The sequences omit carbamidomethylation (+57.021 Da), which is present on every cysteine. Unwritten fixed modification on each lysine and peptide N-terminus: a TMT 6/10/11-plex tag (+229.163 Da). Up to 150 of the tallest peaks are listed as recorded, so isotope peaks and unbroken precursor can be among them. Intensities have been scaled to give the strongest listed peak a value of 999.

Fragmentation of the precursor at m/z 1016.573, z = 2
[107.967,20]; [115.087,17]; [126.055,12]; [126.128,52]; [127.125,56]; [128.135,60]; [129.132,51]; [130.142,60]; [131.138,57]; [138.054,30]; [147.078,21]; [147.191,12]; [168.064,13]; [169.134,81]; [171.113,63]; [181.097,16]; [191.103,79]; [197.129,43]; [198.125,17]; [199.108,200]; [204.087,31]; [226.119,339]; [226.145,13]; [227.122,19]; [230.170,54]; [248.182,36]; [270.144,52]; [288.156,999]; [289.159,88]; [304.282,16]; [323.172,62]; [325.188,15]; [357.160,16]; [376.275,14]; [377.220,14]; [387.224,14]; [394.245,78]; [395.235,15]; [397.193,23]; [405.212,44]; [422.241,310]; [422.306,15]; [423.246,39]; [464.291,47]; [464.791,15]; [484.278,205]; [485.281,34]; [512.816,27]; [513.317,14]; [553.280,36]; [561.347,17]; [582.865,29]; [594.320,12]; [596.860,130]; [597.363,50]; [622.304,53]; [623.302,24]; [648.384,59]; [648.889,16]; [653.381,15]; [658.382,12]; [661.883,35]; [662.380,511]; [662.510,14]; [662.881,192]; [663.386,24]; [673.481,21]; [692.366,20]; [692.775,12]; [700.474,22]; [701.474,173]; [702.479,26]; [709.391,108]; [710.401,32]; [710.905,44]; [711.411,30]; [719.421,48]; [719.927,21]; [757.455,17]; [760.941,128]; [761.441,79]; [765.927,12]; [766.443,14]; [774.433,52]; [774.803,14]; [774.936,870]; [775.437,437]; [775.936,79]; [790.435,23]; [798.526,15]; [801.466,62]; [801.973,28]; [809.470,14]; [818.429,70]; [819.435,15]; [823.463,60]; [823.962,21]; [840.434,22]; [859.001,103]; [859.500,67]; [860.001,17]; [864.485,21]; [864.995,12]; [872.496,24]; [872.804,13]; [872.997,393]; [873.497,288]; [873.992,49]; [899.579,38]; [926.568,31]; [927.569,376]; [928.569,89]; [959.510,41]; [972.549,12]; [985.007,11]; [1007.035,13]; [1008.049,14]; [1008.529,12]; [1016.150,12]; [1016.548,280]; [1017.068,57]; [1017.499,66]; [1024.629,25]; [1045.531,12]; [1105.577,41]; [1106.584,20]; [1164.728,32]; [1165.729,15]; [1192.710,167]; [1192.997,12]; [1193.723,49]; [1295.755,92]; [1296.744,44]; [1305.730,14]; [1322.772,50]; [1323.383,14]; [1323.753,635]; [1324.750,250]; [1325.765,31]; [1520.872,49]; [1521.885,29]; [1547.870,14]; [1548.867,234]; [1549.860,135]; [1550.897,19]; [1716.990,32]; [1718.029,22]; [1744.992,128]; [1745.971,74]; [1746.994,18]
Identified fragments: 191.103 y2 +TA; 288.156 y3 +P; 387.224 y4 +V; 484.278 y5 +P; 709.391 y7 +PQ; 840.434 y8 +M; 1008.529 y10 +PA; 1105.577 y11 +P; 701.474 b3 +GGK; 798.526 b4 +P; 927.569 b5 +E; 1024.629 b6 +P; 1192.710 b8 +PA; 596.860 b8 2+; 1323.753 b9 +M; 662.380 b9 2+; 710.905 b10 2+ +P; 1548.867 b11 +Q; 774.936 b11 2+; 823.463 b12 2+ +P; 1744.992 b13 +V; 872.997 b13 2+; 270.144 y3-H2O; 692.366 y7-NH3; 653.381 b9-H2O 2+; 765.927 b11-H2O 2+; 864.485 b13-NH3 2+; 673.481 a3; 899.579 a5; 1295.755 a9; 1520.872 a11; 1716.990 a13; 1008.049 precursor-NH3 2+; 169.134 internal PV-CO; 171.113 internal PT-CO; 181.097 internal PT-H2O; 197.129 internal PV; 198.125 internal PQ-CO; 199.108 internal PT; 226.119 internal PQ; 323.172 internal PQP; 325.188 internal QPV; 357.160 internal MPQ; 397.193 internal PPAM; 422.241 internal PQPV; 622.304 internal PPAMPQ; 230.170 tag ion; 126.128 reporter; 127.125 reporter; 128.135 reporter; 129.132 reporter; 130.142 reporter; 131.138 reporter; 227.122 internal PQ isotope; 289.159 y3 isotope; 423.246 internal PQPV isotope; 485.281 y5 isotope; 597.363 b8 2+ isotope; 623.302 internal PPAMPQ isotope; 662.881 b9 2+ isotope; 663.386 b9 2+ 2nd isotope; 702.479 b3 isotope; 710.401 y7 isotope; 711.411 b10 2+ isotope; 775.437 b11 2+ isotope; 775.936 b11 2+ 2nd isotope; 823.962 b12 2+ isotope; 873.497 b13 2+ isotope; 873.992 b13 2+ 2nd isotope; 928.569 b5 isotope; 1106.584 y11 isotope; 1193.723 b8 isotope; 1324.750 b9 isotope; 1325.765 b9 2nd isotope; 1521.885 a11 isotope; 1549.860 b11 isotope
Putative peptide: GGKPEPPAMPQPVPTA (99%)
PTMs: only the fixed ones | Elemental formula: C86[13C]8H152N20[15N]2O25S | Calculated monoisotopic mass: 2031.1229 Da | Intensity explained: 79% | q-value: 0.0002 | From protein: Small ribosomal subunit protein uS3 (Rps3, P62909) | Taxon: Rattus norvegicus | Residues whose order the peaks leave open: G1-K3, P7-A8, T15-A16

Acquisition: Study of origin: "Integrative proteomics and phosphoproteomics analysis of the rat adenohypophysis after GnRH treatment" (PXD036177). The sample was prepared from Rattus norvegicus. The sample: material: adenohypophysis; multiplexed conditions: negative control and GnRH (gonadorelin) treated. Protease: trypsin. How were the spectra acquired? On Q Exactive HF, using HCD.